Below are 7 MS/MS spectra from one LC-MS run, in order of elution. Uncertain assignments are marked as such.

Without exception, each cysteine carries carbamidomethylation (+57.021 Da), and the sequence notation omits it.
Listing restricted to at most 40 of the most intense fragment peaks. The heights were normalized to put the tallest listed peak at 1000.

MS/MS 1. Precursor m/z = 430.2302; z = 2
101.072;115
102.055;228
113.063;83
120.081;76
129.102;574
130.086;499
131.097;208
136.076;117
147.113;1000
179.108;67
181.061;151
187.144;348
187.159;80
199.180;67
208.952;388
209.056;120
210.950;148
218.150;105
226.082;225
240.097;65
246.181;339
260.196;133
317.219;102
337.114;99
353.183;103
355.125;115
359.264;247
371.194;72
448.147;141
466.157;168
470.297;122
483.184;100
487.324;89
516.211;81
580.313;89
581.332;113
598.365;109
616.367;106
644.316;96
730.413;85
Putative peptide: ENEQLVK, 99%
Assignments: 101.072: imm(Q), 102.055: a1, 129.102: y1-H2O, 130.086: y1-NH3, 147.113: y1, 226.082: b2-H2O, 246.181: y2, 353.183: EQL-H2O internal, 355.125: b3-H2O, 359.264: y3, 371.194: EQL internal, 470.297: y4-NH3, 483.184: b4-H2O, 487.324: y4, 616.367: y5, 730.413: y6

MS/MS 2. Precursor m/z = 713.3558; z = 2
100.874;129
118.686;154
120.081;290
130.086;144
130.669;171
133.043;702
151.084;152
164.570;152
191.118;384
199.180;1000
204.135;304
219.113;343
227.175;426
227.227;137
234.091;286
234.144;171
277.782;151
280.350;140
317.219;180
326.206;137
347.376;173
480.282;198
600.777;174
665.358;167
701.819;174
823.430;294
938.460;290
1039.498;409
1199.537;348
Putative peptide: ILCTDGTANYLGK, 99%
Assignments: 130.086: y1-NH3, 133.043: imm(C(cam)), 199.180: a2, 204.135: y2, 227.175: b2, 317.219: y3, 480.282: y4, 665.358: y6, 823.430: y8, 938.460: y9, 1039.498: y10, 1199.537: y11

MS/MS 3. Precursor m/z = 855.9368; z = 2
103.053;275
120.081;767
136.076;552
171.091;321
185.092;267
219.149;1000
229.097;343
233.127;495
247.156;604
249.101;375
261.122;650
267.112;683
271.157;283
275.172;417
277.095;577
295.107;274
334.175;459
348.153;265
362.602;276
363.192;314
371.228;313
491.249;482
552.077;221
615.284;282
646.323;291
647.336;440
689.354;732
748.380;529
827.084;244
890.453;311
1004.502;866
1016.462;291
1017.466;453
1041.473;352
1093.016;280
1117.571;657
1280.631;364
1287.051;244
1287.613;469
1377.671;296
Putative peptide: FVSPYLNAATGVTDQK, 99%
Assignments: 120.081: imm(F), 136.076: imm(Y), 185.092: SP internal, 219.149: a2, 233.127: PY-CO internal, 261.122: PY internal, 275.172: y2, 334.175: b3, 348.153: SPY internal, 491.249: y4, 647.336: y6, 689.354: y13²⁺, 748.380: y7, 890.453: y9, 1004.502: y10, 1117.571: y11, 1280.631: y12

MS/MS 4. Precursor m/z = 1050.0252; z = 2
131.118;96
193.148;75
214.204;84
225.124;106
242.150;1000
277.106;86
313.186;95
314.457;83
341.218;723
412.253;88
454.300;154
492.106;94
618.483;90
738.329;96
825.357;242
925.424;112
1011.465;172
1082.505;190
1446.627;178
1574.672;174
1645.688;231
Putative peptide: IQVIAQSNYASVSEEDFAK, 99%
Assignments: 225.124: b2-NH3, 242.150: b2, 313.186: IAQ internal, 341.218: b3, 412.253: QVIA internal, 454.300: b4, 738.329: y6, 825.357: y7, 1011.465: y9, 1082.505: y10, 1446.627: y13, 1574.672: y14

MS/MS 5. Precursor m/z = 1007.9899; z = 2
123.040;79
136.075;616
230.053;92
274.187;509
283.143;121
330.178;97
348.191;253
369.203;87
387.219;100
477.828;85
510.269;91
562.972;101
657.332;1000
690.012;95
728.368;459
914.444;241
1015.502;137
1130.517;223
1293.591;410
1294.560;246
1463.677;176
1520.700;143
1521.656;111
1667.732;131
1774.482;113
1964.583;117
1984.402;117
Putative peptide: ALYFGGIYDTWAPGGGDVR, 99%
Assignments: 136.075: imm(Y), 274.187: y2, 330.178: b3-H2O, 348.191: b3, 657.332: y7, 728.368: y8, 914.444: y9, 1015.502: y10, 1130.517: y11, 1293.591: y12, 1463.677: y14, 1520.700: y15

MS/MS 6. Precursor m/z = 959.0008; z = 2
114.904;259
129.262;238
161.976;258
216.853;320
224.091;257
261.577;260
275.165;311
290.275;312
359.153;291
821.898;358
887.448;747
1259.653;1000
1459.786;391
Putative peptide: DSGVVTVSTAIGEGLENLR, 60% or something else, 40%
Assignments: 359.153: b4, 887.448: y8, 1259.653: y12, 1459.786: y14

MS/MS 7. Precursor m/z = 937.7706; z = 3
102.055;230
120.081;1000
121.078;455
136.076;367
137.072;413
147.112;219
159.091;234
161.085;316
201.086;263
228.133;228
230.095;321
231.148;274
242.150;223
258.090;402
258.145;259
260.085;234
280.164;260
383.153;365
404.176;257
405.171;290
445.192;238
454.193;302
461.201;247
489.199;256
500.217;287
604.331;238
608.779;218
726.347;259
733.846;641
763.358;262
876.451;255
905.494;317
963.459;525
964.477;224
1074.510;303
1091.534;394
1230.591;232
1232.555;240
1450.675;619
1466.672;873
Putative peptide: EAEAAVDETSAAAEDFLQSLTEAWEK, 60% or something else, 40%
Assignments: 102.055: a1, 120.081: imm(F), 147.112: y1, 159.091: imm(W), 201.086: b2, 242.150: AAV internal, 258.145: y2-H2O, 383.153: b4-H2O, 445.192: VDET internal, 454.193: b5-H2O, 763.358: y6, 876.451: y7, 1074.510: y9-NH3, 1091.534: y9

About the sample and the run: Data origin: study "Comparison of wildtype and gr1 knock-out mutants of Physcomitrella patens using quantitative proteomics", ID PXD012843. Organism: Physcomitrium patens. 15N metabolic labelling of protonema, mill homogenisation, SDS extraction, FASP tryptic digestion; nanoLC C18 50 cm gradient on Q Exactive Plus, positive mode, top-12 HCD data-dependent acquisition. Recorded for this sample: material: protonema; treatment: high light; time: 1 h; mixed genotypes: wild type background (plastid roGFP2 sensor line) and gr1 knockout. Proteins were cut into peptides with trypsin. The peptide ions were fragmented by HCD.